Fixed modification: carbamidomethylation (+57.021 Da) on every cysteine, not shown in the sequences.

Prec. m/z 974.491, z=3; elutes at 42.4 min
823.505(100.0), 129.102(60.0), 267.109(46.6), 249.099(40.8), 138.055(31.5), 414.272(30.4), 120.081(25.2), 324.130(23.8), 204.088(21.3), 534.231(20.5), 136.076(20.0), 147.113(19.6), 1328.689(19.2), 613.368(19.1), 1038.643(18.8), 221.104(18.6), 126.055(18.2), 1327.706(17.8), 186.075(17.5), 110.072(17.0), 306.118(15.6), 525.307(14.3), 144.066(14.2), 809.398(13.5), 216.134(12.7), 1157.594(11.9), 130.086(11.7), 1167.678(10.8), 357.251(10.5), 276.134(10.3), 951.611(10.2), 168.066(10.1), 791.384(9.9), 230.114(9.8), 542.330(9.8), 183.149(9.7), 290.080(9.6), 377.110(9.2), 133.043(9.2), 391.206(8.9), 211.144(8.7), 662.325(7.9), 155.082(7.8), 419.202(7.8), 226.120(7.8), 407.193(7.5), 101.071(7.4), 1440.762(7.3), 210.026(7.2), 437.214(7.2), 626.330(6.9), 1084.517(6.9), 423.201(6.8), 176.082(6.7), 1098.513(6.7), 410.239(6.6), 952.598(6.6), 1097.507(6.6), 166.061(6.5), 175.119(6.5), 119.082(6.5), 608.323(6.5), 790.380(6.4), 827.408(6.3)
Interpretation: EHGLDKFFQYDTLCESKPLAQGPLK
P(correct): 0.99
Formula: C132H201N33O40S | Theoretical neutral mass: 2920.4429 Da | Matched intensity: 70% | Source protein: Cytosolic 5'-nucleotidase 1B (NT5C1B, Q96P26) | Location: 483-507 | Taxon: Homo sapiens | Residues whose order the peaks leave open: E1-H2, D5-F7, F8-L13, P23-L24
Peak annotations:
imm. Q 101.071
imm. H 110.072
imm. F 120.081
y1-18 129.102
y1-17 130.086
imm. C(cam) 133.043
imm. Y 136.076
y1 147.113
internal-GP 155.082
internal-PL-28 183.149
internal-PL 211.144
internal-SK 216.134
b2-18 249.099
b2 267.109
internal-FQ 276.134
internal-CE 290.080
b3-18 306.118
b3 324.130
y3 357.251
internal-PLAQ 410.239
y4 414.272
b4-18 419.202
internal-FFQ 423.201
b4 437.214
y5-17 525.307
b5-18 534.231
y5 542.330
y6 613.368
b6-18 662.325
b7-18 809.398
y8 823.505
b7 827.408
y9 951.611
y10 1038.643
b9-18 1084.517
b18^2+ 1098.513
y11 1167.678
y12 1327.706

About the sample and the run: The analysed material came from Homo sapiens. Conditions of this sample: material: ejaculated spermatozoa. Enzyme: trypsin. Fragmentation: HCD.